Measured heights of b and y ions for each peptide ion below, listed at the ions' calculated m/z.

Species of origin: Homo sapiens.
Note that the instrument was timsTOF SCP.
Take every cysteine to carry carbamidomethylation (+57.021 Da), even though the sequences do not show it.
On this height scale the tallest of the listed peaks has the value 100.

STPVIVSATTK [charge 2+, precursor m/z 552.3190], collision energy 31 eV
719.430 : 100 y(7)
385.208 : 51 b(4)
420.245 : 45 y(4)
818.498 : 36 y(8)
507.277 : 33 y(5)
349.208 : 32 y(3)
915.551 : 31 y(9)
606.346 : 28 y(6)

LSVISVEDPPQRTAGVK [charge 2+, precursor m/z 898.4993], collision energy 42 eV
599.376 : 100 b(6)
413.276 : 95 b(4)
300.192 : 88 b(3)
374.240 : 70 y(4)
953.553 : 70 y(9)
500.308 : 61 b(5)
843.446 : 57 b(8)
1068.580 : 50 y(10)
1383.723 : 23 y(13)
856.500 : 9 y(8)

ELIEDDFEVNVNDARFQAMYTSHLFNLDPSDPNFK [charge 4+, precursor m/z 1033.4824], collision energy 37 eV
356.218 : 100 b(3)
715.314 : 97 b(6)
1090.494 : 82 b(9)
505.277 : 79 y(4)
804.389 : 73 y(7)

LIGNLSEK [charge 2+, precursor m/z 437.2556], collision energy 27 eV
647.336 : 100 y(6)
598.356 : 40 b(6)
760.420 : 30 y(7)
363.187 : 29 y(3)
276.155 : 26 y(2)
476.271 : 25 y(4)
590.314 : 20 y(5)

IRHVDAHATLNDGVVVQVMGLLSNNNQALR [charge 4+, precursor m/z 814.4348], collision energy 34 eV
359.240 : 100 y(3)
450.744 : 75 b(8)^2+
415.217 : 73 y(7)^2+
750.389 : 71 b(14)^2+
913.487 : 71 b(17)^2+
614.831 : 63 b(11)^2+
665.848 : 62 y(12)^2+
829.427 : 61 y(7)
458.733 : 58 y(8)^2+
515.275 : 58 y(9)^2+
963.021 : 58 b(18)^2+
288.203 : 57 y(2)
506.320 : 55 b(4)
571.817 : 55 y(10)^2+
849.458 : 53 b(16)^2+
799.924 : 53 b(15)^2+
601.342 : 52 y(5)
600.328 : 49 y(11)^2+
1199.649 : 48 y(11)
715.383 : 45 y(13)^2+
1057.052 : 39 b(20)^2+
715.385 : 38 y(6)
916.460 : 38 y(8)
672.344 : 35 b(12)^2+
1114.612 : 29 b(10)
829.443 : 27 b(7)
557.809 : 26 b(10)^2+
1028.542 : 26 b(19)^2+
1029.544 : 25 y(9)
1330.690 : 5 y(12)
1540.807 : 5 b(29)^2+

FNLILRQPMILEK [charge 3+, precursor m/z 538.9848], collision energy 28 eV
620.876 : 100 y(10)^2+
564.334 : 99 y(9)^2+
734.921 : 66 b(12)^2+
677.418 : 65 y(11)^2+
491.795 : 60 b(8)^2+
488.287 : 55 b(4)
262.119 : 52 b(2)
507.792 : 42 y(8)^2+
734.439 : 38 y(12)^2+
389.239 : 36 y(3)
633.364 : 35 y(5)
885.531 : 33 b(7)
443.269 : 32 b(7)^2+
375.203 : 32 b(3)
757.472 : 27 b(6)
730.417 : 25 y(6)
502.324 : 25 y(4)

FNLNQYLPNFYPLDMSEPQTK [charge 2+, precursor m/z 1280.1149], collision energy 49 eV
617.304 : 100 b(5)
1048.498 : 73 y(9)
473.272 : 67 y(4)
935.414 : 62 y(8)
689.346 : 58 y(6)
820.387 : 56 y(7)
1145.551 : 43 y(10)
780.367 : 41 b(6)
893.452 : 38 b(7)
1414.679 : 16 b(11)

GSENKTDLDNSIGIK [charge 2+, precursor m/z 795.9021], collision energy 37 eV
317.218 : 100 y(3)
388.146 : 81 b(4)
517.334 : 63 y(5)
1446.743 : 55 y(13)
516.241 : 52 b(5)
430.302 : 49 y(4)
845.400 : 48 b(8)
617.289 : 42 b(6)
859.488 : 40 y(8)
631.377 : 34 y(6)
1075.563 : 33 y(10)
732.316 : 24 b(7)
974.515 : 21 y(9)